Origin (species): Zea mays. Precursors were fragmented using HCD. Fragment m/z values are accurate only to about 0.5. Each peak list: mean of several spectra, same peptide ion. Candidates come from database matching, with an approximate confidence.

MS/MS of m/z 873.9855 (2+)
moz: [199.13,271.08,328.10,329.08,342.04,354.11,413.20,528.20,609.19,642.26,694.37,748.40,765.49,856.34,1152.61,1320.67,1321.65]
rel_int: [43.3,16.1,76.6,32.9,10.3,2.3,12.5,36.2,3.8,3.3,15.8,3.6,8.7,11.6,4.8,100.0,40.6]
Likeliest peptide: VVEVPAEEEAPKPKPK [90%]
Mods: none | Chemical formula: C79H131N19O25 | Intensity explained: 70% | Bond coverage: 6 of 15 | Residues the ladder does not order: P5-A6, P11-K16
Identified fragments:
mz,ion
199.13,b2+
328.10,b3+
354.11,y3-H2O+
694.37,y6+
748.40,y7-NH3+
765.49,y7+
1152.61,y10+
1320.67,y12+
1321.65,y12+ isotope